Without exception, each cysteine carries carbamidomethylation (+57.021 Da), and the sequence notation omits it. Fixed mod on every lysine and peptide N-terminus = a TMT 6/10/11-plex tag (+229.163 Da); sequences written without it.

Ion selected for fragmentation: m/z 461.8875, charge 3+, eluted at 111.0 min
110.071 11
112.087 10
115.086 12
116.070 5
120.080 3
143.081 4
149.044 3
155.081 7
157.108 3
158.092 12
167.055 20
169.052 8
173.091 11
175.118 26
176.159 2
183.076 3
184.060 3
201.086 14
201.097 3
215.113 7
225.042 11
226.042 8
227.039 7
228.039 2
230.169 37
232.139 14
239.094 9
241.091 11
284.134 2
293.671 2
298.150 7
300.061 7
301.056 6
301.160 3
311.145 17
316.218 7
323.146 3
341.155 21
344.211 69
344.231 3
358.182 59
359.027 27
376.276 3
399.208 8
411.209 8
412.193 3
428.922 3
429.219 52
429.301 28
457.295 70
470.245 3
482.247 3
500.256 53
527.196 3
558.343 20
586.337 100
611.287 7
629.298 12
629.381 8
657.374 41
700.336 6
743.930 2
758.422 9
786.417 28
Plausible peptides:
  NLEAEAAGS(+79.97)GR | 0.99
Matched intensity: 75%
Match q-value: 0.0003
Measured neutral mass: 1382.641 Da
Stretches of unproven order: A7-S9
Peak annotations: 112.087 (Imm-R-NH3), 115.086 (internal-AA-CO), 143.081 (internal-AA), 157.108 (y1-H2O), 158.092 (y1-NH3), 173.091 (internal-EA-CO), 175.118 (y1), 183.076 (internal-EA-H2O), 201.086 (internal-EA), 215.113 (y2-NH3), 230.169 (intact tag), 232.139 (y2), 301.160 (y3-H3PO4), 316.218 (a1), 344.211 (b1), 358.182 (y4-H3PO4), 429.219 (y5-H3PO4), 429.301 (a2), 457.295 (b2), 500.256 (y6-H3PO4), 527.196 (y5), 558.343 (a3), 586.337 (b3), 629.298 (y7-H3PO4), 629.381 (a4), 657.374 (b4), 700.336 (y8-H3PO4), 758.422 (a5), 786.417 (b5)

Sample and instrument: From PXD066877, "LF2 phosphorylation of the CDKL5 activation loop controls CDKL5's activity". In terms of species, the sample is from Chlamydomonas reinhardtii. The proteins had been digested by trypsin. The technique used to fragment the peptides was HCD.